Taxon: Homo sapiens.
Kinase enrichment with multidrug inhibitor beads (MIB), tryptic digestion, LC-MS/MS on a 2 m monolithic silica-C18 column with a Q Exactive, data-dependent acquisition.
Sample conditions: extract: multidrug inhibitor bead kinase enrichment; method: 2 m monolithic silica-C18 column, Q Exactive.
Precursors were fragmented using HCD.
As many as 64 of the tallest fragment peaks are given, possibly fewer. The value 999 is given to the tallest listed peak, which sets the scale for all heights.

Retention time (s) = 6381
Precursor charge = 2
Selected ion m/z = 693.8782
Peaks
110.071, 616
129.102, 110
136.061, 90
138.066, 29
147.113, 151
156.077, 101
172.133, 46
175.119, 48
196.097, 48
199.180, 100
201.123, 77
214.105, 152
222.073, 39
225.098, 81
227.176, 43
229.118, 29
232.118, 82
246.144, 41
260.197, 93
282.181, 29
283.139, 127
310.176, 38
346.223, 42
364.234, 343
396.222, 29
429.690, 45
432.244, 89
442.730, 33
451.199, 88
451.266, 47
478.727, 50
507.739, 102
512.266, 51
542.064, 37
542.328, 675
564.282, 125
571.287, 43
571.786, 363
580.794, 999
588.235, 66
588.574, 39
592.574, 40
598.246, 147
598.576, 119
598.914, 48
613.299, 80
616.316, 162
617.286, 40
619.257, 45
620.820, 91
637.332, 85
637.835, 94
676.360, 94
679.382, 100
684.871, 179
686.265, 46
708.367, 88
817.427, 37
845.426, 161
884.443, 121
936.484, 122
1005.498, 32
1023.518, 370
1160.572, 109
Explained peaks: y1+ (147.113), y2+ (260.197), y5+ (542.328), y6+ (679.382), y8+ (936.484), y9+ (1023.518), y9++ (512.266), y10+ (1160.572), y10++ (580.794), y11++ (637.332), b2+ (227.176), b3+ (364.234), b4+ (451.266), b6+ (708.367), b7+ (845.426), b10++ (564.282), b11++ (620.820), y1-H2O+ (129.102), y10-H2O++ (571.786), b3-H2O+ (346.223), a2+ (199.180), a7+ (817.427), precursor-H2O++ (684.871), HS internal (225.098), PGQ internal (283.139), PGQL internal (396.222), immonium H (110.071), y11++ M+1 (637.835)
Peptide matches: {"LLHSEQHPGQLK": "99%"}
Chemical formula: C61H99N19O18; Monoisotopic mass: 1385.7415 Da; Error: +0.2 ppm; Share of listed intensity explained: 69%; Backbone bonds with an ion: 8 of 11; Protein match: Pyrroline-5-carboxylate reductase 1, mitochondrial (PYCR1, P32322); Precursor neutral mass: 1385.742 Da; Residues the ladder does not order: E5-Q6, P8-Q10